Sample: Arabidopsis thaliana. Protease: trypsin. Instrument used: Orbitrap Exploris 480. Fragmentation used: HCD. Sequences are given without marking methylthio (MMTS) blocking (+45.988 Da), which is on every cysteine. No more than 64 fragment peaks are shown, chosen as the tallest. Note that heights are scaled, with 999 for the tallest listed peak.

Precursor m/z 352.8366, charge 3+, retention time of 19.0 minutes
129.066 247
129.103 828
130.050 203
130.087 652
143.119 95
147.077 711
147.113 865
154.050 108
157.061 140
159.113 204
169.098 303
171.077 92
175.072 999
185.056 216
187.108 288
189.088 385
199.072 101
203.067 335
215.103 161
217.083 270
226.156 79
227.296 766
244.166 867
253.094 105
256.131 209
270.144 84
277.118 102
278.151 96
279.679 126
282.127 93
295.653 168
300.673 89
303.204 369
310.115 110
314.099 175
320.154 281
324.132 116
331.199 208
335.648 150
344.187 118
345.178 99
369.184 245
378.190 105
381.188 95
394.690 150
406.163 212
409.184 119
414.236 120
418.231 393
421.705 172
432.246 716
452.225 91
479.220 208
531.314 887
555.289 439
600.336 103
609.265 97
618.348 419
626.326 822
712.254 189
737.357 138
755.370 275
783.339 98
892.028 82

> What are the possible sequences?
VDSEAHDGVK (confident)

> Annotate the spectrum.
y1-H2O = 129.103, y1-NH3 = 130.087, y1 = 147.113, a2 = 187.108, b2 = 215.103, y5²⁺ = 278.151, y3 = 303.204, int(HDG) = 310.115, int(AHD) = 324.132, y7-H2O²⁺ = 369.184, y7²⁺ = 378.190, b8²⁺ = 406.163, int(HDGV) = 409.184, y4 = 418.231, y8²⁺ = 421.705, y9²⁺ = 479.220, y5 = 555.289, y6 = 626.326, y7-H2O = 737.357, y7 = 755.370

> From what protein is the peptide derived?
Myb-like domain-containing protein (AN1_LOCUS24277, A0A5S9Y9S8), residues 128 to 137; it is shared, with other genes numbering 3.

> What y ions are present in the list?
y1, y3, y4, y5, y6, y7, y8 and y9.

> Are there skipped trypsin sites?
No missed sites.